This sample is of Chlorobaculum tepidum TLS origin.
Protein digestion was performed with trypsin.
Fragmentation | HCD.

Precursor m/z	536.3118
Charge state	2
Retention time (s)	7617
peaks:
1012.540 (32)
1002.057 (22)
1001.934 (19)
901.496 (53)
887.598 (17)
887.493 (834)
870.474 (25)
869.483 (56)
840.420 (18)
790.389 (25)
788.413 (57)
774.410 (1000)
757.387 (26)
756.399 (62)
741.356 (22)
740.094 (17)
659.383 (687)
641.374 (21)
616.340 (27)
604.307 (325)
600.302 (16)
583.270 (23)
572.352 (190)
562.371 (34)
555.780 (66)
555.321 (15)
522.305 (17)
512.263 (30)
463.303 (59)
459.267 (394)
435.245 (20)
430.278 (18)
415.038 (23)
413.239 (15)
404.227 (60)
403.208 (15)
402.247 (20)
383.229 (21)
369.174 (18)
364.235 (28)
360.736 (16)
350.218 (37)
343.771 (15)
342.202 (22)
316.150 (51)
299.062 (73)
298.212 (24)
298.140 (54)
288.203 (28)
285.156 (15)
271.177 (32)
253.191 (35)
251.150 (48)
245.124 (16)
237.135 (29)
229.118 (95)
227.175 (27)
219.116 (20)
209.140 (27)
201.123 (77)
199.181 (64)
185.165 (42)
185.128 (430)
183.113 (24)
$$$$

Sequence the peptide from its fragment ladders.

The precursor appears at m/z 536.3118 with charge 2+; its neutral mass is 1070.609 Da.

y series, C-terminal residue first, counted from water plus a proton (19.018):
y2 288.203: +269.185 = a gap (could be L/I + R, in either order)
y3 402.247: +114.044 = N
y4 459.267: +57.020 = G
y5 572.352: +113.085 = L/I
y6 659.383: +87.031 = S
y7 774.410: +115.027 = D
y8 887.493: +113.083 = L/I
Remaining mass between the last y ion and MH+: 184.12 = a gap (could be A + L/I, in either order)

b series, N-terminal residue first, counted from a proton (1.007):
b2 185.128: +184.121 = a gap (could be A + L/I, in either order)
b3 298.212: +113.084 = L/I
b4 413.239: +115.027 = D

So far the sequence reads [gap 184.121]LDSLGN[gap 269.185], with masses in place of the unread parts. Mass does not tell L from I, so L stands for either.

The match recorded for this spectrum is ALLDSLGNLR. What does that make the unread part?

184.121: AL, 184.121 by calculation
269.185: LR, 269.185 by calculation
Whole peptide: calculated 1070.608 Da, measured 1070.609.

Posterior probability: 99%
What each peak is: 183.113 (SL-H2O internal), 185.128 (b2), 199.181 (LL-CO internal), 201.123 (SL internal), 227.175 (LL internal), 229.118 (LD internal), 271.177 (y2-NH3), 285.156 (LGN internal), 288.203 (y2), 298.140 (LDS-H2O internal), 298.212 (b3), 316.150 (LDS internal), 342.202 (LLD internal), 402.247 (y3), 413.239 (b4), 435.245 (y8-H2O++), 459.267 (y4), 555.321 (y5-NH3), 572.352 (y5), 641.374 (y6-H2O), 659.383 (y6), 756.399 (y7-H2O), 757.387 (y7-NH3), 774.410 (y7), 869.483 (y8-H2O), 870.474 (y8-NH3), 887.493 (y8)